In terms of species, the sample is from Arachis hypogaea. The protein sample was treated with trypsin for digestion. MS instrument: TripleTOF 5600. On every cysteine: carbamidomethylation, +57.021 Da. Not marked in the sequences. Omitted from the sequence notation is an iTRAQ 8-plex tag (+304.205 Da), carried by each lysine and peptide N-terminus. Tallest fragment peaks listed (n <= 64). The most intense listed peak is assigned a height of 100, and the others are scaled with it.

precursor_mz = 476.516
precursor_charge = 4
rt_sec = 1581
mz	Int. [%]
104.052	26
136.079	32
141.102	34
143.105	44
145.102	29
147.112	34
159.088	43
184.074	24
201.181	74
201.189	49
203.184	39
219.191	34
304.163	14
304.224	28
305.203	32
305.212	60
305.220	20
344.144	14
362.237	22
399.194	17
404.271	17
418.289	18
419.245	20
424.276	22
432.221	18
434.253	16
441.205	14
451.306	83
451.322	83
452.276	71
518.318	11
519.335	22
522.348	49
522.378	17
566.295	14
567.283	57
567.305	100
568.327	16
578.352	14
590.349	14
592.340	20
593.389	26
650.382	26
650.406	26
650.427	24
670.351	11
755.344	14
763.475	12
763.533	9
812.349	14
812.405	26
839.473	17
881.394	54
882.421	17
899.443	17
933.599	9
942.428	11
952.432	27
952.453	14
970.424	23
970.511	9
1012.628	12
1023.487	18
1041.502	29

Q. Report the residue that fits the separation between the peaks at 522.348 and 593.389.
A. A difference of 71.041 is observed; it matches alanine (A), residue mass 71.037.

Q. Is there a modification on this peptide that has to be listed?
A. No modification to report.

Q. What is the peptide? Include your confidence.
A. FDMGGSAAVLGAAK
Match probability: 99%
Also possible: n/a

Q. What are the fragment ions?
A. b2 at 567.305, y1 at 451.322, b1 at 452.276, whole tag at 305.212, b6-H2O at 881.394, y2 at 522.348, b8 at 1041.502, immonium M at 104.052, y4 at 650.406, y3 at 593.389, b5 at 812.405, a1 at 424.276, b8-H2O at 1023.487, b7-H2O at 952.453, a3 at 670.351, y7 at 933.599